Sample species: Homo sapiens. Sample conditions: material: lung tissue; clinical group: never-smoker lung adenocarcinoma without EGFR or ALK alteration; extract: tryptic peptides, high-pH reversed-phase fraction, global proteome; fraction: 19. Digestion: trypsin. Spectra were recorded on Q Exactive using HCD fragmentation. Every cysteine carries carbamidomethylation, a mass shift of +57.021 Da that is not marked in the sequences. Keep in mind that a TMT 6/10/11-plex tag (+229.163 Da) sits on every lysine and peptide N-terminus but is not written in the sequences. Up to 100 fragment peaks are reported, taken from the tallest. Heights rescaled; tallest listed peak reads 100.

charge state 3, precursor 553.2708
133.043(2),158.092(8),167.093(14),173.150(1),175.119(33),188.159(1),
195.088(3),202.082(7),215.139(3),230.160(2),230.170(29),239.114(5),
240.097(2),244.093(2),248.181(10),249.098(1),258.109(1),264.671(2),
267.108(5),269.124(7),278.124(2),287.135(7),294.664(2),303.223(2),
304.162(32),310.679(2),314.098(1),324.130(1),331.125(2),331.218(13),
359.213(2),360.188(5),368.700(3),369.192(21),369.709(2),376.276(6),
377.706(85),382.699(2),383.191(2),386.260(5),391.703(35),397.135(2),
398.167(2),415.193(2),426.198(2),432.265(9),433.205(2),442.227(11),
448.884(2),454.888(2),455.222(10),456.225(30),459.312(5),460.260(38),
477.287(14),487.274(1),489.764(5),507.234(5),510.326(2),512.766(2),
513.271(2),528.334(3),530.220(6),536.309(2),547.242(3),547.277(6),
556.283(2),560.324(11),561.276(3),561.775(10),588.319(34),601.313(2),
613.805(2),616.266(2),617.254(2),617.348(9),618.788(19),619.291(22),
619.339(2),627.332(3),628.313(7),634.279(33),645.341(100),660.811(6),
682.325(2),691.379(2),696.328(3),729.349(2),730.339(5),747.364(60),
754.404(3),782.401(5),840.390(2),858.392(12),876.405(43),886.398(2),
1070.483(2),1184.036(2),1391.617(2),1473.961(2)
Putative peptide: TEQGHELSNEER
Match probability: 0.99
Molecular formula: C64[13C]4H109N20[15N]O27
Monoisotopic mass: 1656.7906 Da
Matched intensity: 67%
Source protein: 14-3-3 protein beta/alpha (YWHAB, P31946)
Protein positions: 32-43
Protein's organism: Homo sapiens
Peptide ends: one end was not made by the enzyme
Annotated peaks:
158.092  y1-17
167.093  int(GH-28)
175.119  y1
195.088  int(GH)
202.082  int(SN)
230.170  intact tag
239.114  int(HE-28)
240.097  int(EQ-18)
244.093  int(NE)
249.098  int(HE-18)
258.109  int(EQ)
267.108  int(HE)
287.135  y2-17
303.223  a1
304.162  y2
324.130  int(GHE)
331.125  int(SNE)
331.218  b1
382.699  b5-18(2+)
383.191  b5-17(2+)
391.703  b5(2+)
415.193  y3-18
432.265  a2
433.205  y3
456.225  b6(2+)
460.260  b2
507.234  y8(2+)
512.766  b7(2+)
530.220  y4-17
547.242  y4
556.283  b8(2+)
560.324  a3
588.319  b3
616.266  y5-18
617.254  y5-17
617.348  a4
627.332  b4-18
628.313  b4-17
634.279  y5
645.341  b4
729.349  y6-18
730.339  y6-17
747.364  y6
754.404  a5
782.401  b5
858.392  y7-18
876.405  y7
1070.483  y9